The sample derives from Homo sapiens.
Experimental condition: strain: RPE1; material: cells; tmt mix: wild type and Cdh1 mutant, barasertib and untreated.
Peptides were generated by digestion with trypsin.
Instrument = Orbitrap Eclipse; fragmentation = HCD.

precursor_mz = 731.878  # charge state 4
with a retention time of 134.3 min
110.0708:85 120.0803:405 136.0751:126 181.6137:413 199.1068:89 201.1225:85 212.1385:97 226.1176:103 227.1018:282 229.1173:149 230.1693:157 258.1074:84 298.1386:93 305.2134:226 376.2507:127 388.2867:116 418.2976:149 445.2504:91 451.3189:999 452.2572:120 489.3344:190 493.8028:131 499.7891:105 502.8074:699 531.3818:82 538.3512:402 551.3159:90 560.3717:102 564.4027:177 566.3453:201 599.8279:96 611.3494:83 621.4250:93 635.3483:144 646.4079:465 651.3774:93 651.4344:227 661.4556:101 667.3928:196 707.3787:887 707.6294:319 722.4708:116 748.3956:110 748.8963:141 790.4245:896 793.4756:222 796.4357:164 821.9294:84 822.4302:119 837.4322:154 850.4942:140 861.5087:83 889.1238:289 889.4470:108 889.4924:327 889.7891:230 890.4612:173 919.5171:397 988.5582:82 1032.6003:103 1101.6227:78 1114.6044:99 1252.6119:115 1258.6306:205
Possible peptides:
- [TMTpro]-ALADDVVGSVLDC[Carbamidomethyl]FSFQETDK[TMTpro]	0.99
Chemical formula: C116[13C]14H204N26[15N]4O43S; Theoretical neutral mass: 2923.4770 Da; Share of listed intensity explained: 30%; Backbone bonds with an ion: 10 of 20; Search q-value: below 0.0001; Taxon: Homo sapiens; Neutral mass: 2923.483 Da; Order not shown by the fragments: G8-Q17
Annotated peaks: 451.3189 y_1, 566.3453 y_2, 667.3928 y_3, 796.4357 y_4, 376.2507 b_1, 489.3344 b_2, 560.3717 b_3, 790.4245 b_5, 889.4924 b_6, 988.5582 b_7, 1114.6044 b_9-H2O, 120.0803 F immonium, 305.2134 tag ion